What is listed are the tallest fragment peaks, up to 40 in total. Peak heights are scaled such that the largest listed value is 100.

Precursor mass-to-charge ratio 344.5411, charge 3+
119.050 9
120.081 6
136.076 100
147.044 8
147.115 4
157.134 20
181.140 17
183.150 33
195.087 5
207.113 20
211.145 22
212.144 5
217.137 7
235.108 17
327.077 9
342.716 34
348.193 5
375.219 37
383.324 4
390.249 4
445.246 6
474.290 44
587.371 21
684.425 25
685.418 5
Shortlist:
  YALPLVGHR[Label:13C(6)] | very strong, 99%
PTMs: a heavy SILAC label on R9; Monoisotopic mass: 1030.6019 Da; Error: -0.4 ppm; Matched intensity: 83%; Backbone bonds with an ion: 6 of 8; Organism: Homo sapiens; Order taken from the database: Y1-A2, G7-H8
Peaks accounted for:
ion	m/z
Imm-Y	136.076
y1	181.140
internal-LP-CO	183.150
internal-GH	195.087
a2	207.113
internal-LP	211.145
b2	235.108
y6^2	342.716
b3	348.193
y3	375.219
b4	445.246
y4	474.290
y5	587.371
y6	684.425

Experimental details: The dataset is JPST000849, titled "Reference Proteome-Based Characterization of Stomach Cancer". Sample species: Homo sapiens. The sample: strain: MKN-45; material: cells; health: stomach cancer; fraction: fraction 7. Digestion of the proteins employed trypsin. MS/MS on Q Exactive, fragmentation by HCD.